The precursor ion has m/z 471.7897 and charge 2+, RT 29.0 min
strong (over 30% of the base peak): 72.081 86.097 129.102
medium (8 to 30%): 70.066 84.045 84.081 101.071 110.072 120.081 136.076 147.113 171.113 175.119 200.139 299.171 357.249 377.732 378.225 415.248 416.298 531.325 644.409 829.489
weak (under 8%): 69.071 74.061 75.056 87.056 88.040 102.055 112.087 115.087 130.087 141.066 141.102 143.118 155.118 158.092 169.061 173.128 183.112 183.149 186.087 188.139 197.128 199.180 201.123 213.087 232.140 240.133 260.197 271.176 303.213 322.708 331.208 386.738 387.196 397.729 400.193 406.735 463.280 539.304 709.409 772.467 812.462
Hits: {"LGQLDLKR": "99%"}
Formula: C41H75N13O12 | Mass error: -1.0 ppm | Intensity explained: 60% | Observed mass: 941.565 Da | Order taken from the database: none
Annotated peaks: 175.119 y1; 303.213 y2; 416.298 y3; 531.325 y4; 644.409 y5; 322.708 y5++; 772.467 y6; 386.738 y6++; 829.489 y7; 415.248 y7++; 171.113 b2; 299.171 b3; 158.092 y1-NH3; 377.732 y6-H2O++; 378.225 y6-NH3++; 812.462 y7-NH3; 406.735 y7-NH3++; 143.118 a2; 271.176 a3; 463.280 precursor-NH3++; 186.087 int(GQ); 84.045 imm. Q-NH3; 84.081 imm. K-NH3; 86.097 imm. L/I; 88.040 imm. D; 101.071 imm. Q; 112.087 imm. R-NH3

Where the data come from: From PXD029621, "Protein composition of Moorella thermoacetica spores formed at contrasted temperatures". Source organism: Moorella thermoacetica ATCC 39073. The study asks how sporulation temperature affects the structure and protein composition of Moorella thermoacetica spores. Spores were produced at the optimal (55 °C) or low-limit (45 °C) temperature, and total spore protein extracts were compared by label-free shotgun proteomics on three biological replicates per temperature. Enzyme: trypsin. Acquisition: HCD on Exactive Plus.